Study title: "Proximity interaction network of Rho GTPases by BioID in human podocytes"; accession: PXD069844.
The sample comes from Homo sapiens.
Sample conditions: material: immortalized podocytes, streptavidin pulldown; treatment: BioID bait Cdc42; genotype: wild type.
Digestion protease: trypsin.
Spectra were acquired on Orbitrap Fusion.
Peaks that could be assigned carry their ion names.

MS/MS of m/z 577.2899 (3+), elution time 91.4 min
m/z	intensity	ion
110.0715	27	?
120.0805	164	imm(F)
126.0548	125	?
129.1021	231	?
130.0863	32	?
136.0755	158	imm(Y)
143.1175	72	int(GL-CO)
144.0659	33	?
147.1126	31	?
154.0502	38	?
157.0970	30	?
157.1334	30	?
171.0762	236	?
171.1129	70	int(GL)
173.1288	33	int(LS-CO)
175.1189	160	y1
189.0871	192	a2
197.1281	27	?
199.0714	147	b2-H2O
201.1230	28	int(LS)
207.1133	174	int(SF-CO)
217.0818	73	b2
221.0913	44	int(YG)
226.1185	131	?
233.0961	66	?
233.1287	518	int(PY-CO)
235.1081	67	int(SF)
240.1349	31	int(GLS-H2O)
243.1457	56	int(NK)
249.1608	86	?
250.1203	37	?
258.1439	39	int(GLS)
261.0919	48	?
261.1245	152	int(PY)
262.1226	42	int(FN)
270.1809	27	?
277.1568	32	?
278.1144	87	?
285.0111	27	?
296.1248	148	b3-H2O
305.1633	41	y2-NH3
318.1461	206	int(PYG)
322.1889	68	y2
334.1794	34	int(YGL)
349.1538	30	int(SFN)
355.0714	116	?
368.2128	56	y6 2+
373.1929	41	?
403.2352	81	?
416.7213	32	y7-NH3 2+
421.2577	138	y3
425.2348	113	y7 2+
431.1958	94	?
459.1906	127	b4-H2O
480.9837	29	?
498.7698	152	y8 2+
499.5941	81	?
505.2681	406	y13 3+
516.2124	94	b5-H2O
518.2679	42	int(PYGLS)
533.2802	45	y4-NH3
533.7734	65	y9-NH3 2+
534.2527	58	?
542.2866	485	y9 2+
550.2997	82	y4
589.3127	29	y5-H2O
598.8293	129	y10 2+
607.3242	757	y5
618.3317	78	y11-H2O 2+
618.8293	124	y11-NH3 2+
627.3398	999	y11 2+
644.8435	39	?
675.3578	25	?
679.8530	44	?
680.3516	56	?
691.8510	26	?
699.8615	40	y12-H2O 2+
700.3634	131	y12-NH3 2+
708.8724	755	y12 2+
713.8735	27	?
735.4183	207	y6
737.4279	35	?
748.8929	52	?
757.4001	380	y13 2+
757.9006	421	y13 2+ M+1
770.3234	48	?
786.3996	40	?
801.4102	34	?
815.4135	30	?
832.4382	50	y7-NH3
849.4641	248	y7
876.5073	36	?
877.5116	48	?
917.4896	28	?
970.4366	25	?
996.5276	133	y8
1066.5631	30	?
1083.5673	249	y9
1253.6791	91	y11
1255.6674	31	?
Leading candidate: ESPYGLSFNKGEVFR
Certainty: 99%
Modified residues: none
Matched intensity: 79%
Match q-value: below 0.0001
Source protein: Tight junction protein 1 (TJP1, Q07157)
Residues whose order the peaks leave open: E1-S2